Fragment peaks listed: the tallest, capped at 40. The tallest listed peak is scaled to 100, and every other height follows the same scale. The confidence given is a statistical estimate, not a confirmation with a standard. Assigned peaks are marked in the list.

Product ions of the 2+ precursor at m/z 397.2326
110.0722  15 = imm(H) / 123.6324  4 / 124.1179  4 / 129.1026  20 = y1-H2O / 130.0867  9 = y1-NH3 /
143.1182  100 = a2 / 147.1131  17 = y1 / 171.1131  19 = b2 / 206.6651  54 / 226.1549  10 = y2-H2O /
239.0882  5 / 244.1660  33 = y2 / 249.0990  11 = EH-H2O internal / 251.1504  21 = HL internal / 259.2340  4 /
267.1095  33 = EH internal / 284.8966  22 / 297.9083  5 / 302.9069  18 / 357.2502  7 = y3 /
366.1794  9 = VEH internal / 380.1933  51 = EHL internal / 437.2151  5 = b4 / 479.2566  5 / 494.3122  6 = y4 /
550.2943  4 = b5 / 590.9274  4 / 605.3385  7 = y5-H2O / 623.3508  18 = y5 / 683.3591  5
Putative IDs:
1) AVEHLPK: 99%
Mass error: +1.6 ppm; Backbone bonds with an ion: 5 of 6; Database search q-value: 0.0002; Protein match: Probable tRNA pseudouridine synthase B (truB, Q7LWY0); Location: 246-252; Organism: Pyrococcus furiosus; Residues whose order the peaks leave open: A1-V2

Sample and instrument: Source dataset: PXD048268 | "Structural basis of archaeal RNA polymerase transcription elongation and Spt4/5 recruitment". The biological material was derived from Pyrococcus furiosus. Conditions of this sample: strain: HisOnly; material: His-tag affinity eluate from cell lysate; genotype: plasmid expressing 6xHis-tag only; treatment: pulldown bait: His-tag only (control); time: 12 hours growth; medium: half-strength SME with yeast extract, peptone, pyruvate; setting: 95 °C, anaerobic. Protease: trypsin. Acquisition instrument: Q Exactive HF.